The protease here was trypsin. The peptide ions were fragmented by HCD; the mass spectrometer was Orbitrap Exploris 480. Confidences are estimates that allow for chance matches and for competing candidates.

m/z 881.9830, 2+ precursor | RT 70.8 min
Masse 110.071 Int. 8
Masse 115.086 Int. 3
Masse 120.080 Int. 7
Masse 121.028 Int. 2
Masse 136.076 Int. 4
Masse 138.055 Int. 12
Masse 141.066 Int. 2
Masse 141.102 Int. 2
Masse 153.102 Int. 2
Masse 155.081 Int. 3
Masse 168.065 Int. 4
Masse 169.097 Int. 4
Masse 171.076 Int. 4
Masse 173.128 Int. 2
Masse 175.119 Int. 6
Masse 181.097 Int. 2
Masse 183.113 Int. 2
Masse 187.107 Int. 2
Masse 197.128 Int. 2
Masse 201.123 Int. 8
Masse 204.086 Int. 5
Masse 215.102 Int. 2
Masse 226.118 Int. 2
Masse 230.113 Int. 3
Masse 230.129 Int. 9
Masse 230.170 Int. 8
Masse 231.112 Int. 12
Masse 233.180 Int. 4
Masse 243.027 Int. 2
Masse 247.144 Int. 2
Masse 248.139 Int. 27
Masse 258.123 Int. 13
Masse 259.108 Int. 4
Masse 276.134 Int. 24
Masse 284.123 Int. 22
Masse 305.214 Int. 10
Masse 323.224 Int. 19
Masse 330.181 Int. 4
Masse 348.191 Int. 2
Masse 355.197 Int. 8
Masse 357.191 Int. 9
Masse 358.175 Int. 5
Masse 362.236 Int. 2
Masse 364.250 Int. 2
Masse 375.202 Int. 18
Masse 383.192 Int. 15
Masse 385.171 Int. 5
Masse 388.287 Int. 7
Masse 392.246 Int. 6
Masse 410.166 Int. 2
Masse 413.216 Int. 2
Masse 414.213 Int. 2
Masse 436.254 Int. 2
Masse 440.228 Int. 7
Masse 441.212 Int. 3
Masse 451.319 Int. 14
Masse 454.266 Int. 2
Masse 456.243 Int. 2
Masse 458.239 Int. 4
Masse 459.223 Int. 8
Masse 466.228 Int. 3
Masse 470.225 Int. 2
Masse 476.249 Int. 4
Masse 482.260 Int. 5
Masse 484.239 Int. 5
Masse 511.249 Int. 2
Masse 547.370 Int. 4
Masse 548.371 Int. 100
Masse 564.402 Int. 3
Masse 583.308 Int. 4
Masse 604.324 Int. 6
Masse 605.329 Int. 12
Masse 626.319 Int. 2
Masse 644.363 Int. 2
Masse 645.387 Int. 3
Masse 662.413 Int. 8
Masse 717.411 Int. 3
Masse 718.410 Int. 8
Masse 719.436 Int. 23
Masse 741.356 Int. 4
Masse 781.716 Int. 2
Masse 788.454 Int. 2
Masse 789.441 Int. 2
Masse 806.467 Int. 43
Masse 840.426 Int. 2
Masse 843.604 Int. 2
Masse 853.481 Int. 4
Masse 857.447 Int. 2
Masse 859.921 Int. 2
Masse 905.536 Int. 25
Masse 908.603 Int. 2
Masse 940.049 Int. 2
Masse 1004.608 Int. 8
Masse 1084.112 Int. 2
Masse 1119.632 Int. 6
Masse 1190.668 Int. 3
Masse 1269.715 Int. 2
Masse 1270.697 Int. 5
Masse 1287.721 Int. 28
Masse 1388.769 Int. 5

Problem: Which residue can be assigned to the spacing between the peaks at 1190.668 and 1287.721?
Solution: The residue mass of proline (P) is 97.053, which matches the gap of 97.053.

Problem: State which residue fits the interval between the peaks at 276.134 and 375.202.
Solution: The difference is 99.068, which corresponds to valine (V), residue mass 99.068.

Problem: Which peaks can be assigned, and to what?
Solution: 451.319 [y1 +K(tmtpro)], 548.371 [y2 +P], 662.413 [y3 +N], 719.436 [y4 +G], 806.467 [y5 +S], 905.536 [y6 +V], 1004.608 [y7 +V], 1119.632 [y8 +D], 1190.668 [y9 +A], 1287.721 [y10 +P], 644.363 [y10++], 1388.769 [y11 +T], 276.134 [b2 +QF], 375.202 [b3 +V], 476.249 [b4 +T], 645.387 [y3-NH3], 788.454 [y5-H2O], 789.441 [y5-NH3], 1269.715 [y10-H2O], 1270.697 [y10-NH3], 258.123 [b2-H2O], 259.108 [b2-NH3], 357.191 [b3-H2O], 358.175 [b3-NH3], 458.239 [b4-H2O], 459.223 [b4-NH3], 741.356 [b7-H2O], 840.426 [b8-H2O], 248.139 [a2], 141.102 [int(PA-CO)], 169.097 [int(PA)], 173.128 [int(VT-CO)], 183.113 [int(VT-H2O)], 187.107 [int(VS)], 201.123 [int(VT)], 215.102 [int(DV)], 247.144 [int(FV)], 284.123 [int(PAD)], 330.181 [int(FVT-H2O)], 348.191 [int(FVT)], 383.192 [int(PADV)], 385.171 [int(TPAD)], 482.260 [int(PADVV)], 120.080 [immonium F], 305.214 [whole tag]

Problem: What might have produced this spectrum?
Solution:
#1 QFVTPADVVSGNPK(tmtpro) - 0.99